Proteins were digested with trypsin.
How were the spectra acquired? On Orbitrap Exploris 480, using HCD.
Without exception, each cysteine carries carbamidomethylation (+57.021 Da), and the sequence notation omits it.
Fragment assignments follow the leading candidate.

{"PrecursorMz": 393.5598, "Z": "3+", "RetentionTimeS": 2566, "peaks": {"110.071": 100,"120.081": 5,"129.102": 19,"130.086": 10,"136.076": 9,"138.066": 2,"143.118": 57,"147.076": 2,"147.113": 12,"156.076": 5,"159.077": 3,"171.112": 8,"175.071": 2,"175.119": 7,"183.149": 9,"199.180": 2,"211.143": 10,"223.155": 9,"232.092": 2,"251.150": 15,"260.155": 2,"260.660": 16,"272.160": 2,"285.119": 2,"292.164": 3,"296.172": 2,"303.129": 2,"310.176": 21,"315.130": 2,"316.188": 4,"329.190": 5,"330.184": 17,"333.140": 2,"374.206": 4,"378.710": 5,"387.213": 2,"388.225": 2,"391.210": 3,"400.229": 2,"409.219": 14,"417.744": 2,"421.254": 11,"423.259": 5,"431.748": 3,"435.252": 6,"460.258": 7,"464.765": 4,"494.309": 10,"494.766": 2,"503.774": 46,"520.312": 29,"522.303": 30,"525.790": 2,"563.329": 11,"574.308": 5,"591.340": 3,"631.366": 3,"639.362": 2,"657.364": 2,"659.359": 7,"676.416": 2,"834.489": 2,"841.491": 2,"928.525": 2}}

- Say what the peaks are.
  y(1) 147.113, y(2) 310.176, y(3) 423.259, y(4) 520.312, y(4)²⁺ 260.660, y(5)²⁺ 329.190, y(7) 841.491, y(8) 928.525, y(8)²⁺ 464.765, b(2) 251.150, b(4) 409.219, b(5) 522.303, b(6) 659.359, b(6)²⁺ 330.184, b(7)²⁺ 378.710, b(8)²⁺ 435.252, y(1)-H2O 129.102, y(1)-NH3 130.086, y(2)-H2O 292.164, y(2)-NH3²⁺ 147.076, b(4)-H2O 391.210, a(2) 223.155, a(5) 494.309, a(6) 631.366, int(SA) 159.077, int(PI-CO) 183.149, int(PI) 211.143, int(LSA) 272.160, int(PIY) 374.206, imm(H) 110.071, imm(Y) 136.076

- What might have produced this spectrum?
  HLSALHPIYK
Probability correct: 99%

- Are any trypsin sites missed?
  Missed cleavages: none.